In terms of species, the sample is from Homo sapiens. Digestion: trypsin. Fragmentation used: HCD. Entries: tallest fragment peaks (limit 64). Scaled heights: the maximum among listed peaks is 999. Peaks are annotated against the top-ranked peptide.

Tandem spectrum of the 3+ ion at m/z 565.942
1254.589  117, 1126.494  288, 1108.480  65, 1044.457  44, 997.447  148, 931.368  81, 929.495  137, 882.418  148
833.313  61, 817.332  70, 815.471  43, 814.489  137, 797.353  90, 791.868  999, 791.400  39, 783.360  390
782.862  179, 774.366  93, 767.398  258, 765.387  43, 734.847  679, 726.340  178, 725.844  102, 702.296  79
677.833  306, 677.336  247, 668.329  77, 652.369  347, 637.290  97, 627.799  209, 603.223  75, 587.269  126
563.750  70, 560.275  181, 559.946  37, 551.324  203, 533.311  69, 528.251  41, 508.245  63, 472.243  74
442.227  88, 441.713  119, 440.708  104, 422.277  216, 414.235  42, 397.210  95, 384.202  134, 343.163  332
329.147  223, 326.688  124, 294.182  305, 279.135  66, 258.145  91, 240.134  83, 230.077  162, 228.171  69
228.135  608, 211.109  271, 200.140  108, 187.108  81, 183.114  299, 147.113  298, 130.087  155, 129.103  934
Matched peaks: 791.87 y13++ | 129.10 y1-H2O | 734.85 y12++ | 228.14 b2 | 783.36 y13-NH3++ | 652.37 y5 | 343.16 b3 | 677.83 y11++ iso1 | 294.18 y2 | 147.11 y1 | 1126.49 y9 | 211.11 b2-NH3 | 767.40 y6 | 677.34 y11++ | 329.15 int(NDV) | 422.28 y3 | 627.80 y10++ | 551.32 y4 | 782.86 y13-H2O++ | 726.34 y12-NH3++ | 230.08 int(ND) | 130.09 y1-NH3 | 997.45 y8 | 882.42 y7 | 384.20 y6++ | 326.69 y5++ | 441.71 y7++ | 1254.59 y10 | 200.14 a2 | 725.84 y12-H2O++ | 258.15 int(KE) | 442.23 b4 | 240.13 int(KE-H2O) | 668.33 y11-H2O++ | 472.24 int(DVKE) | 563.75 y9++ | 228.17 int(VK) | 533.31 y4-H2O | 1108.48 y9-H2O | 1044.46 b9 | 414.24 a4 | 528.25 y13+++
What it could be:
  INDVKEDDDTEKFK [very strong, 99%]
Mods: none
Chemical formula: C72H114N18O29
Explained intensity: 82%
Bond coverage: 13 of 13
From protein: TBC1 domain family member 9 (TBC1D9, Q6ZT07)
Position in protein: 129-142
Order not shown by the fragments: none